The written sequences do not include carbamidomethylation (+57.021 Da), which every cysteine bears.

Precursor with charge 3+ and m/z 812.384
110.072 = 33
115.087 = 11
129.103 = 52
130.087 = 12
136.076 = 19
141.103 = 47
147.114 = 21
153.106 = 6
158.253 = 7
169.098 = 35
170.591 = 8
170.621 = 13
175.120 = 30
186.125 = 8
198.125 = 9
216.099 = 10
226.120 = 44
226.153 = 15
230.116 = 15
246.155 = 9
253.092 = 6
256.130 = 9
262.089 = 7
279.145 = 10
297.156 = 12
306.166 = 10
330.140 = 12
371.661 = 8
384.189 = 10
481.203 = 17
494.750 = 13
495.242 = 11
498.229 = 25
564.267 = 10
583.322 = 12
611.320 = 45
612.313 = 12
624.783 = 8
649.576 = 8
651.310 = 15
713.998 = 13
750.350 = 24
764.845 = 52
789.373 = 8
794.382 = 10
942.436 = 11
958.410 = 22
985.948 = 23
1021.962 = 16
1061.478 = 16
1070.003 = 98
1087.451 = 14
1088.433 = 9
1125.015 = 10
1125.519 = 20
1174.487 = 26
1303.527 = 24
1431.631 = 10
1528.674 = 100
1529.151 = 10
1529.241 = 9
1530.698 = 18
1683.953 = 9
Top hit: APQPASGANIPKESEFCSSSNTR
Certainty: secure, 99%
Other contenders: none
Mods: only the fixed ones | Chemical formula: C100H159N31O38S | Theoretical neutral mass: 2434.1183 Da | Explained intensity: 58% | From protein: Triacylglycerol hydrolase DDHD2 (DDHD2, O94830) | Observed mass: 2434.130 Da | Specificity: one end was not made by the enzyme
Interpreted peaks: y1 175.120 | y6 651.310 | y8 958.410 | y9 1087.451 | y10 1174.487 | y11 1303.527 | y12 1431.631 | y13 1528.674 | y13²⁺ 764.845 | y17²⁺ 942.436 | y18²⁺ 985.948 | y20²⁺ 1070.003 | b2 169.098 | b3 297.156 | b9 794.382 | y20-NH3²⁺ 1061.478 | y21-H2O²⁺ 1125.015 | y21-NH3²⁺ 1125.519 | b3-H2O 279.145 | a2 141.103 | int. PQ-CO 198.125 | int. NT 216.099 | int. PQ 226.120 | int. PAS 256.130 | int. SGAN 330.140 | int. QPAS 384.189 | int. PASGAN 498.229

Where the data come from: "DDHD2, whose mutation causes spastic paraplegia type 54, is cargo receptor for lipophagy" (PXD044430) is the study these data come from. The sample under study is from Homo sapiens. 293T cells transfected with FLAG-DDHD2, treated 24 h with oleic acid, lysed in NP-40; anti-FLAG immunoprecipitation, FLAG peptide elution; LC-MS/MS on Orbitrap Fusion Lumos. Experimental condition: strain: 293T; material: cell lysate; genotype: FLAG-DDHD2 overexpression; treatment: oleic acid; extract: anti-FLAG immunoprecipitation. For digestion, trypsin was used. Measured on Orbitrap Fusion Lumos (HCD).